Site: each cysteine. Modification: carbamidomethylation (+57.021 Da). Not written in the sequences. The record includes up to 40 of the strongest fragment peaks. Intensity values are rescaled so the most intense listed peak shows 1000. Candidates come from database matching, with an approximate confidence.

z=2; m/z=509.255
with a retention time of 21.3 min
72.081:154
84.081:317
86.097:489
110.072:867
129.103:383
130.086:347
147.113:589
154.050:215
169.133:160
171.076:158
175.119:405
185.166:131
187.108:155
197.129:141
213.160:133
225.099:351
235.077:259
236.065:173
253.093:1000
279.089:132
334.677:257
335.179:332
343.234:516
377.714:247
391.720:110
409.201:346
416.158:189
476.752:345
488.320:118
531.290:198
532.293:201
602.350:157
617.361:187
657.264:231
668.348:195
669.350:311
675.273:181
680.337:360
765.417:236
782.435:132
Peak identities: imm. V = 72.081, imm. K-NH3 = 84.081, imm. H = 110.072, y1-H2O = 129.103, y1-NH3 = 130.086, y1 = 147.113, internal PV-CO = 169.133, internal PV = 197.129, a2 = 225.099, b2 = 253.093, y3 = 343.234, b3 = 416.158, y6 = 602.350, b6-H2O = 657.264, b6 = 675.273, y7 = 765.417
Peptide matches:
1. DHYSTAPVK	99%
Elemental formula: C45H68N12O15
Matched intensity: 51%
Protein: Strictosidine synthase conserved region domain-containing protein (CELE_T12G3.4, Q22437)
Species: Caenorhabditis elegans
Observed mass: 1016.495 Da

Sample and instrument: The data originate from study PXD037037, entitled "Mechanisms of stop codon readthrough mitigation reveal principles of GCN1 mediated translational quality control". The study covers Caenorhabditis elegans and Homo sapiens. Proteins were proteolysed with trypsin. Tandem mass spectra were obtained on Q Exactive HF by means of HCD fragmentation.